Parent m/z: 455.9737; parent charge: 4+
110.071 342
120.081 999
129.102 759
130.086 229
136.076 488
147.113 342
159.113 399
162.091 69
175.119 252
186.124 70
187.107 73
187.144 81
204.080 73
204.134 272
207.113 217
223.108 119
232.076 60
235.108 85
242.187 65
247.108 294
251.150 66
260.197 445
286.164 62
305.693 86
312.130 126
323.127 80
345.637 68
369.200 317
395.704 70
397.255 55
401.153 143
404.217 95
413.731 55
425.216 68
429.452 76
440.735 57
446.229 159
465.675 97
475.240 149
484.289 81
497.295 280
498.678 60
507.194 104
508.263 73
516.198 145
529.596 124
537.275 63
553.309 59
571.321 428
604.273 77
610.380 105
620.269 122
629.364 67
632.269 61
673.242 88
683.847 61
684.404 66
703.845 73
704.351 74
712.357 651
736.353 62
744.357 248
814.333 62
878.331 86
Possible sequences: no peptide assigned

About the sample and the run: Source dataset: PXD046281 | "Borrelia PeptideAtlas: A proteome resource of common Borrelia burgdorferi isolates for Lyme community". The sample under study is from Borreliella burgdorferi. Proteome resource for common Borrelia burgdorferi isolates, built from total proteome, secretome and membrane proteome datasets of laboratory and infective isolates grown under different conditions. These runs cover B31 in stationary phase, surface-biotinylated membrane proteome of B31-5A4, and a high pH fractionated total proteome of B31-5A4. The sample: run type: fraction series; strain: B31-5A4; extract: total proteome, high pH reversed-phase fractionation; fraction: fraction 2.